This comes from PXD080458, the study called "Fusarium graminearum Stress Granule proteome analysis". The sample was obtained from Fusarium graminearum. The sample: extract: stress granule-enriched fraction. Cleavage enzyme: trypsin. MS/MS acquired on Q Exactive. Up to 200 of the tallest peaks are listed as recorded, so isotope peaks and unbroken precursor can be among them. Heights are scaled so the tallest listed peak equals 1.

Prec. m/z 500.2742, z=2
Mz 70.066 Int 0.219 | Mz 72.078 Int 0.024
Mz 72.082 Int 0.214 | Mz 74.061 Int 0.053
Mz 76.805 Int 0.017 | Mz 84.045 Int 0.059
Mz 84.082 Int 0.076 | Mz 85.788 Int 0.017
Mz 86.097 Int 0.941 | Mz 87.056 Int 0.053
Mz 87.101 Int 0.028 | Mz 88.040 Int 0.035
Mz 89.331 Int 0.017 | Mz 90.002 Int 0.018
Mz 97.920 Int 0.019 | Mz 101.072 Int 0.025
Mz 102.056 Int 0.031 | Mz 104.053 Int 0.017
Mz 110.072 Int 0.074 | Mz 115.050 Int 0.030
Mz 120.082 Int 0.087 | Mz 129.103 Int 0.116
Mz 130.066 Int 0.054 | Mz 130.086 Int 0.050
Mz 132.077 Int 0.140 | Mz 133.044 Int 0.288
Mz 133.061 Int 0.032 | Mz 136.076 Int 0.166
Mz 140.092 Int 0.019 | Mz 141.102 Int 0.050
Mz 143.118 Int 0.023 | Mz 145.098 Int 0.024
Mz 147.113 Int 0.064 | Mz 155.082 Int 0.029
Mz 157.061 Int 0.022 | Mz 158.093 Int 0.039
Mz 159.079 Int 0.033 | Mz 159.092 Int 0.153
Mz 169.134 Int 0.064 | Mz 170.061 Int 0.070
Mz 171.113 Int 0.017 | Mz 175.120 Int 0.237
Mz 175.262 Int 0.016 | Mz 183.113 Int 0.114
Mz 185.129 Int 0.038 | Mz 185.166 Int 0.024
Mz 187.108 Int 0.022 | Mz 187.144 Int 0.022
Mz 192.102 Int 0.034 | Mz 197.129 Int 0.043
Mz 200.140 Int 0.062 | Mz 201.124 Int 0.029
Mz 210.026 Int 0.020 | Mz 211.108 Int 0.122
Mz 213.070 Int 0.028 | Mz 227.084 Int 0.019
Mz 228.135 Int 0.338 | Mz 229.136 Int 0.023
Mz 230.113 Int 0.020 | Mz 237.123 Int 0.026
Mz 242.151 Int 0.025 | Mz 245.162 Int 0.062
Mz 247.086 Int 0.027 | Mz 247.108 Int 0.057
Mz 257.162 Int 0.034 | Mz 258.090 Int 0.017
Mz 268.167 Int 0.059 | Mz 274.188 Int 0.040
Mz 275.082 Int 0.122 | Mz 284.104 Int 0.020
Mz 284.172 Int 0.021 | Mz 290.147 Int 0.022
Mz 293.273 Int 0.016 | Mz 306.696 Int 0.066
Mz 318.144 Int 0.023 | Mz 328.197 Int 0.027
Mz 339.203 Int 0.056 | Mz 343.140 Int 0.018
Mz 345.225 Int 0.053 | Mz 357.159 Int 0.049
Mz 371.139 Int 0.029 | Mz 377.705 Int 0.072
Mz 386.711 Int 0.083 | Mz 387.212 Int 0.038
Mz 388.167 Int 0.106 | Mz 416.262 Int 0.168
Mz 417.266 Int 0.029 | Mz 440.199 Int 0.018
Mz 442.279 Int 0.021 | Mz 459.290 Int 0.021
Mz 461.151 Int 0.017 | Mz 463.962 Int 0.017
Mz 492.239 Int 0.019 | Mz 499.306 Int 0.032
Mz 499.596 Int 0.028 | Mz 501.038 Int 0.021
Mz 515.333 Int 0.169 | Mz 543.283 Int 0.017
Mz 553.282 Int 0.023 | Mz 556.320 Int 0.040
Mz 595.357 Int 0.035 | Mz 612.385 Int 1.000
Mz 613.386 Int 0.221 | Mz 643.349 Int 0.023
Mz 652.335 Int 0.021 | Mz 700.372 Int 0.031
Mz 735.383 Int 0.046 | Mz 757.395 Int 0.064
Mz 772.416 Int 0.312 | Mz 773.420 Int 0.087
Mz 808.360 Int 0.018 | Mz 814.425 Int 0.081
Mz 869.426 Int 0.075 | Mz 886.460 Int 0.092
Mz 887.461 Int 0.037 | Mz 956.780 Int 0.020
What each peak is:
ion	m/z
y1 +R	175.120
y2 +V	274.188
y3 +A	345.225
y4 +A	416.262
y5 +V	515.333
y6 +P	612.385
y6++	306.696
y7 +C[+57.0215]	772.416
y7++	386.711
y8 +N	886.460
b2 +IN	228.135
b3 +C[+57.0215]	388.167
y1-NH3	158.093
y2-NH3	257.162
y3-NH3	328.197
y6-NH3	595.357
y8-NH3	869.426
b2-NH3	211.108
b3-NH3	371.139
a2	200.140
int VA-CO	143.118
int PV-CO	169.134
int VA	171.113
int PV	197.129
int VAA	242.151
int NC[+57.0215]-CO	247.086
int C[+57.0215]P	258.090
int PVA	268.167
int NC[+57.0215]	275.082
int PVAA	339.203
int C[+57.0215]PV	357.159
Imm-P	70.066
Imm-V	72.082
Imm-L/I	86.097
Imm-N	87.056
Imm-C(cam)	133.044
Imm-L/I iso1	87.101
b2 iso1	229.136
y7++ iso1	387.212
y4 iso1	417.266
y6 iso1	613.386
y7 iso1	773.420
y8 iso1	887.461
Candidate: INC[+57.0215]PVAAVR
ID confidence: near certain
Mods: carbamidomethylation on C3
Theoretical neutral mass: 998.5331 Da
Share of listed intensity explained: 66%
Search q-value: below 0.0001
Protein match: Eukaryotic translation initiation factor 5B (FUG_LOCUS511930, A0A2H3HR98)
Species: Gibberella zeae
Neutral mass: 998.534 Da
Residues the ladder does not order: none